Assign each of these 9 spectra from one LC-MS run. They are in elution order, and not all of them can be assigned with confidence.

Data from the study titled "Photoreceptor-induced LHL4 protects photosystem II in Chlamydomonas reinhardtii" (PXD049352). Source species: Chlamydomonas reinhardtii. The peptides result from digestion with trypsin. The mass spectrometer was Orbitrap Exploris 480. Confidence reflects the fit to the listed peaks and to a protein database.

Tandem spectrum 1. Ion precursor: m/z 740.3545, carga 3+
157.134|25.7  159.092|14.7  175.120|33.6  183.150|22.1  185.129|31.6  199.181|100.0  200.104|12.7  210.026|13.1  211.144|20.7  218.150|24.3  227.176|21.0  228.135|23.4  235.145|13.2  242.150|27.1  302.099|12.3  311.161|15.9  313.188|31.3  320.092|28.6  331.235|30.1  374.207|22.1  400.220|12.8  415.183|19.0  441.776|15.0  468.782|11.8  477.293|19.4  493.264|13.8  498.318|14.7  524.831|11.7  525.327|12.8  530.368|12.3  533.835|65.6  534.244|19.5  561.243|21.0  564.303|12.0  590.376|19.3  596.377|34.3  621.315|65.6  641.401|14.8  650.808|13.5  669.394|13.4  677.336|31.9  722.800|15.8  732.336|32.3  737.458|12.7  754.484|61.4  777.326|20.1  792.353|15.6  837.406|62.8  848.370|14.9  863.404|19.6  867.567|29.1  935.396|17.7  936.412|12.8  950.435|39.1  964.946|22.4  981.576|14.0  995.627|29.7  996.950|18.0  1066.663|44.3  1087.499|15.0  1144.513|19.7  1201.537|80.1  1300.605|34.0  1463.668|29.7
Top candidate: LIGDM[Oxidation]PIYVGGHSADVW[Dioxidation]ANR
Est. probability: 0.85
Next best: something unlisted (prob. 0.15)
Cleavages seen: 11 of 19; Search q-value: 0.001
Peak identities:
159.092: Imm-W
175.120: y1
199.181: a2
227.176: b2
320.092: GDM[Oxidation] internal
374.207: PIY internal
561.243: y4-NH3
650.808: y12++
677.336: y5
732.336: y13++
837.406: y15++
863.404: y7
950.435: y8
964.946: y18-CH4SO++
996.950: y18++
1087.499: y9
1144.513: y10
1201.537: y11
1300.605: y12
1463.668: y13

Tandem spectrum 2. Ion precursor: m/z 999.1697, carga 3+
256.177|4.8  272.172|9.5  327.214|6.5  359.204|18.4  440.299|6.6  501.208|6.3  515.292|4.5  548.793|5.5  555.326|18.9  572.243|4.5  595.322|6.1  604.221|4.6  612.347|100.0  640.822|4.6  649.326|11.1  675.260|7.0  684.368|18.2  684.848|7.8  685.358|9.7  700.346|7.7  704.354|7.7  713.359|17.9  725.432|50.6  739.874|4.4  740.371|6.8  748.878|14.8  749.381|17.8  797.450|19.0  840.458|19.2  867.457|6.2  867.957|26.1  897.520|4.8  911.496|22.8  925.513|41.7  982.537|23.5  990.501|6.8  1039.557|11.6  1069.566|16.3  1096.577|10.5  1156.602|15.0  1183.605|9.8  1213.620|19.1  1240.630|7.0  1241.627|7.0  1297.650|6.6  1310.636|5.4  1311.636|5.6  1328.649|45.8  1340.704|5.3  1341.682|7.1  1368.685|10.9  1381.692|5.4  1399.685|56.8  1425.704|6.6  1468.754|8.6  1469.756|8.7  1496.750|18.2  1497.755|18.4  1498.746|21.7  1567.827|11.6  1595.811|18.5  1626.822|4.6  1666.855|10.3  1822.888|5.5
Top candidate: RVALDELQGGGSGGAGAVAN[Deamidated]GSSAADIPGVSPR at M+1
Est. probability: 0.90
Cleavages seen: 28 of 32; Taxon: Chlamydomonas reinhardtii
Peak identities:
256.177: b2
272.172: y2
327.214: b3
359.204: y3
440.299: b4
515.292: y5
548.793: b11++
555.326: b5
595.322: y6-NH3
612.347: y6
640.822: b14-NH3++
649.326: b14++
684.368: b6
684.848: b15++
700.346: y15++
704.354: b16-H2O++
713.359: b16++
725.432: y7
739.874: b17-H2O++
740.371: b17-NH3++
748.878: b17++
749.381: b17++ isotope
797.450: b7
840.458: y8
897.520: a8
911.496: y9
925.513: b8
982.537: b9
1039.557: b10
1069.566: y11
1096.577: b11
1156.602: y12
1183.605: b12
1213.620: y13
1240.630: b13
1241.627: b13 isotope
1297.650: b14
1310.636: y14-H2O
1311.636: y14-H2O isotope
1328.649: y14
1368.685: b15
1399.685: y15
1425.704: b16
1468.754: a17
1469.756: a17 isotope
1496.750: b17
1497.755: prec++
1498.746: y16
1567.827: a18
1595.811: b18
1626.822: y18
1666.855: b19

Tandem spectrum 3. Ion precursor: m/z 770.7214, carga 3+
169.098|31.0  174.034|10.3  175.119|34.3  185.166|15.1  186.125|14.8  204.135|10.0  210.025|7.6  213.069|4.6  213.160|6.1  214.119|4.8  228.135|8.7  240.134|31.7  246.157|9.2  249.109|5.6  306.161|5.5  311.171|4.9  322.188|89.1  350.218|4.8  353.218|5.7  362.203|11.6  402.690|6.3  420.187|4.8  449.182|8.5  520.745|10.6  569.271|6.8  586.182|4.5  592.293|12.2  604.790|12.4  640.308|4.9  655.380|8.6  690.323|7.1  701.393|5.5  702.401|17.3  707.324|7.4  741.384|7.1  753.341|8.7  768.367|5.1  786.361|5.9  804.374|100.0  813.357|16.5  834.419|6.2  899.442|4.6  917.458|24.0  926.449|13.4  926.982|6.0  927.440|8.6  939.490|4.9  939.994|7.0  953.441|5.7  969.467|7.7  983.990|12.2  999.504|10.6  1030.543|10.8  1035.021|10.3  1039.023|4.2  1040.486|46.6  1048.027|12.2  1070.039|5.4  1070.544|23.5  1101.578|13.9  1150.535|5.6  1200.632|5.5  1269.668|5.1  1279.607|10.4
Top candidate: LVHSDTC[Carbamidomethyl]LNPAAIIPDTEGTGK at M+1
Est. probability: 0.99
Cleavages seen: 14 of 21; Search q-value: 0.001; Taxon: Chlamydomonas reinhardtii
Peak identities:
169.098: PA internal
185.166: a2
186.125: y2-H2O
204.135: y2
213.160: b2
228.135: LN internal
240.134: PAA internal
350.218: b3
353.218: PAAI internal
362.203: y4
402.690: y8++
520.745: b9++
569.271: b10++
592.293: y6
604.790: b11++
640.308: b12++
707.324: y7
786.361: y8-H2O
804.374: y8
813.357: b7
899.442: y9-H2O
917.458: y9
926.449: b8
1030.543: y10
1040.486: b9
1101.578: y11
1269.668: y13
1279.607: b12

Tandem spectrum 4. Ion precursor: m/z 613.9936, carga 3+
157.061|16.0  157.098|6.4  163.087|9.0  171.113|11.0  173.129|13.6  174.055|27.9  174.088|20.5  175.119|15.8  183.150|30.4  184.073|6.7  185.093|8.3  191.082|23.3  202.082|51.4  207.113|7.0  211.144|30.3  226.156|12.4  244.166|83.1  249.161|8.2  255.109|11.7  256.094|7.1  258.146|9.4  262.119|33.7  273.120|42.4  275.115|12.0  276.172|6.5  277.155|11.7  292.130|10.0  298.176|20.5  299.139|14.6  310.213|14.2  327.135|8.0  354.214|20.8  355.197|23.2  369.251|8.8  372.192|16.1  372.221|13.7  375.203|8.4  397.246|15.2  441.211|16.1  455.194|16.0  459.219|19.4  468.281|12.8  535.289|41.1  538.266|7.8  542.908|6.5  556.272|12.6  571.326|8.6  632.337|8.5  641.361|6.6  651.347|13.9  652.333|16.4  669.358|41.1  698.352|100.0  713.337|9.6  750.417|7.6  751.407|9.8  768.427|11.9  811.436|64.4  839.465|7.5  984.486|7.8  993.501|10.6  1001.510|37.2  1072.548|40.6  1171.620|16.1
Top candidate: NSAVSPLVAW[Trp->Kynurenin]IYYQPK
Est. probability: 0.90
Cleavages seen: 13 of 15; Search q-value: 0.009; Taxon: Chlamydomonas reinhardtii
Peak identities:
157.098: SP-CO internal
171.113: AV internal
174.088: a2
183.150: PL-CO internal
184.073: b2-H2O
185.093: SP internal
202.082: b2
211.144: PL internal
226.156: y2-H2O
244.166: y2
249.161: IY-CO internal
255.109: b3-H2O
256.094: b3-NH3
258.146: SAV internal
262.119: AW[Trp->Kynurenin] internal
273.120: b3
277.155: IY internal
292.130: YQ internal
298.176: SPL internal
299.139: YY-CO internal
310.213: PLV internal
327.135: YY internal
354.214: y3-H2O
355.197: y3-NH3
372.192: b4
372.221: y3
375.203: AW[Trp->Kynurenin]I internal
397.246: VSPL internal
441.211: b5-H2O
455.194: YYQ internal
459.219: b5
535.289: y4
538.266: b6-H2O
556.272: b6
571.326: PLVAW[Trp->Kynurenin] internal
641.361: a7
651.347: b7-H2O
652.333: b7-NH3
669.358: b7
698.352: y5
750.417: b8-H2O
751.407: b8-NH3
768.427: b8
811.436: y6
839.465: b9
984.486: y7-NH3
1001.510: y7
1072.548: y8
1171.620: y9

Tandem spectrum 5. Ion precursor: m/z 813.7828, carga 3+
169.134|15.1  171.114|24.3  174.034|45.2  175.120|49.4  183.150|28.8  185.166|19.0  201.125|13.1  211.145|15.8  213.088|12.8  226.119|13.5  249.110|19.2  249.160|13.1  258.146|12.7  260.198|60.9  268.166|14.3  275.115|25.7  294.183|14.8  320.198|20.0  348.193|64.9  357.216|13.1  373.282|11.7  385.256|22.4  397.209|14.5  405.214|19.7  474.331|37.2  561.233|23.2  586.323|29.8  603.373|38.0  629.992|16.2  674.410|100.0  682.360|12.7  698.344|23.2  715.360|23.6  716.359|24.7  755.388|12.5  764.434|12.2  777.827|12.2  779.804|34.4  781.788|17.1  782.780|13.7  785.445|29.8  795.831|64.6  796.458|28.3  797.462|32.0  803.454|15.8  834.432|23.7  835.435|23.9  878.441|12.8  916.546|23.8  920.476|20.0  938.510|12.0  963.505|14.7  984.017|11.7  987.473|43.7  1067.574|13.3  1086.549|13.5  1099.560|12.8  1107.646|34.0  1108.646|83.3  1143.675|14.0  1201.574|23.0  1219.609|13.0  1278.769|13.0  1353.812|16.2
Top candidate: none found

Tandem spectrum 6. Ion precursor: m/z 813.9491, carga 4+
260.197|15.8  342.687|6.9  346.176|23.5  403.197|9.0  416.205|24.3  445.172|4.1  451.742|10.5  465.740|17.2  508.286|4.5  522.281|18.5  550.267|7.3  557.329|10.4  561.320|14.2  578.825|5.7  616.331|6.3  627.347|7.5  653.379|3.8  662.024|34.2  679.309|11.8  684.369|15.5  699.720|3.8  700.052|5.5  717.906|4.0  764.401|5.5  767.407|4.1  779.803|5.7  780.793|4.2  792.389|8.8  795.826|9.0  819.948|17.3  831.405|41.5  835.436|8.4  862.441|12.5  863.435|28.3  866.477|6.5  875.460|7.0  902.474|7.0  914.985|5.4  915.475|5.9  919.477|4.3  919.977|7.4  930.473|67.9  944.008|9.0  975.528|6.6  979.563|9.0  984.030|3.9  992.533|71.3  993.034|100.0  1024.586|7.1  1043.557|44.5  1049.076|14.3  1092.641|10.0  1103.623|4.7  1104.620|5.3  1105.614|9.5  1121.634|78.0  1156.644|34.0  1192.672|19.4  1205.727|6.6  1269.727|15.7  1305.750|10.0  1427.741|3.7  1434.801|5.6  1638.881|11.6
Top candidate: LLAGGVLVPSGERGGQFYPPTLLAD[Carbamidomethyl]VRPGMK
Est. probability: 0.20
Next best: LLAGGVLVPSGERGGQFYPPTLLADVRPGMK[Carbamidomethyl] (prob. 0.10); something unlisted (prob. 0.70)
Peak identities under the best match:
465.740: y8++
522.281: y9++
578.825: y10++
819.948: b17++
930.473: y8
992.533: b29+++
1043.557: y9
1156.644: y10
1638.881: b17

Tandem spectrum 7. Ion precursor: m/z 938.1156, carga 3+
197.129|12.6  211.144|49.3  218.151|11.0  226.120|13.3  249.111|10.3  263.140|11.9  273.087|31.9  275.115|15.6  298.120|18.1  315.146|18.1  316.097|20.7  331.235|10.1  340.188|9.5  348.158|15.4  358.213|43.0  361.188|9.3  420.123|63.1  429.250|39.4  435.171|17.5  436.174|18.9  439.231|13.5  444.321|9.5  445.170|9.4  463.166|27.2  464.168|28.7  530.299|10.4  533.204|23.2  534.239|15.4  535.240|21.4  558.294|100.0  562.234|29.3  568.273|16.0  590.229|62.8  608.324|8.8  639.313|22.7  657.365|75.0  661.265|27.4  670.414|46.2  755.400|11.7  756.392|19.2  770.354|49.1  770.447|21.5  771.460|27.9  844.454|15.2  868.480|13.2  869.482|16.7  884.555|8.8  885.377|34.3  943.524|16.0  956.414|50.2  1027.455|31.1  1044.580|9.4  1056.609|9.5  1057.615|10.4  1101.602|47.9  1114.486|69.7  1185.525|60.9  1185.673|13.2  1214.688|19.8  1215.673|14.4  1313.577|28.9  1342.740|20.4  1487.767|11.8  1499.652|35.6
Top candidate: [Delta:H(2)C(2)]-LAFAEVLSNNEVWQASAADMAETYR
Est. probability: 0.90
Cleavages seen: 17 of 24; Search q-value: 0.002; Taxon: Chlamydomonas reinhardtii
Peak identities:
211.144: b2
315.146: WQ internal
348.158: FAE internal
358.213: b3
429.250: b4
439.231: y3
445.170: SNNE internal
530.299: a5
558.294: b5
568.273: y4
639.313: y5
657.365: b6
770.354: y6
770.447: b7
885.377: y7
956.414: y8
1027.455: y9
1114.486: y10
1185.525: y11
1313.577: y12
1499.652: y13

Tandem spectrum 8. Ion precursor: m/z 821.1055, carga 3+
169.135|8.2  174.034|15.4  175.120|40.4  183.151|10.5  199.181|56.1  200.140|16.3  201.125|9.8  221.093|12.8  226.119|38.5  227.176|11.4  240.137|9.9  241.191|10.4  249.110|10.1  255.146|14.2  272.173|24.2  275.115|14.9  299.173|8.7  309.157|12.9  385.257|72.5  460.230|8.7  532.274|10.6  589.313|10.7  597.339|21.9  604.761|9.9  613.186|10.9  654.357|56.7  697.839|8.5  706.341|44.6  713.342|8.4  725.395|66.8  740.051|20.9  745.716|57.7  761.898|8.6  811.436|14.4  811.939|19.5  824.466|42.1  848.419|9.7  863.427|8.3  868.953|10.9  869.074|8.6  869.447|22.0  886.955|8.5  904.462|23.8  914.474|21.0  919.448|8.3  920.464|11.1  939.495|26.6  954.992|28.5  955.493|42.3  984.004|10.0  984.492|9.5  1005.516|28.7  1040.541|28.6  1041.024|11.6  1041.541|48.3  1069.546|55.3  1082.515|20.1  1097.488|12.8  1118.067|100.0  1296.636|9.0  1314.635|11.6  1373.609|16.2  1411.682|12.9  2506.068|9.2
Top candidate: not identified

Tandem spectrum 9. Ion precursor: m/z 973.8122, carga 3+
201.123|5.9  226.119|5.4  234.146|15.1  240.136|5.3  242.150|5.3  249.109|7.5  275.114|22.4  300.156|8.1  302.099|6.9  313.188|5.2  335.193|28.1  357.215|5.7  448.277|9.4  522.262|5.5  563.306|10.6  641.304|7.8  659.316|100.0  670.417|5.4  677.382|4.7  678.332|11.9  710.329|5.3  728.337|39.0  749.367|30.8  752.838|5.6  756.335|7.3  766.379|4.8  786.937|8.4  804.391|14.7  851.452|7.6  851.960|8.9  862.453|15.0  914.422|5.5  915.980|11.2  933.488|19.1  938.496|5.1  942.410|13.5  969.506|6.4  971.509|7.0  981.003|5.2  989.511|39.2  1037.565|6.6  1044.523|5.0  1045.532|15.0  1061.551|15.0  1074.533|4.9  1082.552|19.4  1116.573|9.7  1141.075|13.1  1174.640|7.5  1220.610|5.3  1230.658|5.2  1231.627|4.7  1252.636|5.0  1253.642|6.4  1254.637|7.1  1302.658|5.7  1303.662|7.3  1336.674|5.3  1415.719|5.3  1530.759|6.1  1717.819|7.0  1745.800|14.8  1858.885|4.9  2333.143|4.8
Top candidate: M[Dioxidation]SKVYDWFEERLEIQAIADDITSK
Est. probability: 0.65
Next best: something unlisted (prob. 0.35)
Peak identities:
234.146: y2
242.150: IQ internal
300.156: IAD internal
302.099: ADD internal
313.188: IQA internal
335.193: y3
448.277: y4
563.306: y5
641.304: b5
678.332: y6
749.367: y7
756.335: b6
786.937: y14++
851.452: y15++
851.960: y15++ isotope
862.453: y8
915.980: y16++
933.488: y9
942.410: b7
981.003: y17-NH3++
989.511: y17++
1044.523: y10-NH3
1061.551: y10
1082.552: y18++
1174.640: y11
1303.662: y12
1745.800: b13
1858.885: b14